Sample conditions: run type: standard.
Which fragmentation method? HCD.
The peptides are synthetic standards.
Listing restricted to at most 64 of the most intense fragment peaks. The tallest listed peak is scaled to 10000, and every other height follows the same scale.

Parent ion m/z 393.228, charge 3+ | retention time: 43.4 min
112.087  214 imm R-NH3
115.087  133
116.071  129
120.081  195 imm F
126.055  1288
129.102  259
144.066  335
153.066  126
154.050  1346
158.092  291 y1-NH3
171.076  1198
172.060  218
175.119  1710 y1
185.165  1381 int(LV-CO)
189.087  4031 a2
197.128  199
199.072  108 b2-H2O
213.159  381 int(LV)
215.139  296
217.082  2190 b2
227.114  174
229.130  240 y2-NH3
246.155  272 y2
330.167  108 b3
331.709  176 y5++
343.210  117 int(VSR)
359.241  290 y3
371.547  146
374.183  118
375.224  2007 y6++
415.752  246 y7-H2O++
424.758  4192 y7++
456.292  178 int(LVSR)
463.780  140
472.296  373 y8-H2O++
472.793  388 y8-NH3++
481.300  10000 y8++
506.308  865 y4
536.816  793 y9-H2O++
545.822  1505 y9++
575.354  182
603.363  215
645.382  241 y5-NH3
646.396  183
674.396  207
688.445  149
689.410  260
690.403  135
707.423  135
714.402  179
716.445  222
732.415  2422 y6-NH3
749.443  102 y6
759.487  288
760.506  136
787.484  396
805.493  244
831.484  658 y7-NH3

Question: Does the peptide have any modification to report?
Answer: Negative.

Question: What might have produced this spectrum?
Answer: {"SELVSRFLAR": "99%"}

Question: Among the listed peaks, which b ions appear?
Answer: b2 and b3.

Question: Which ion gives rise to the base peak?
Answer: What appears at m/z 481.300 is y8++, namely the last 8 residues (LVSRFLAR), charge 2+.

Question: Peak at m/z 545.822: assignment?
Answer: m/z 545.822 is identified as y9++, representing the last 9 residues (ELVSRFLAR), charge 2+.

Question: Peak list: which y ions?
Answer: y1, y2, y3, y4, y5, y6, y7, y8 and y9.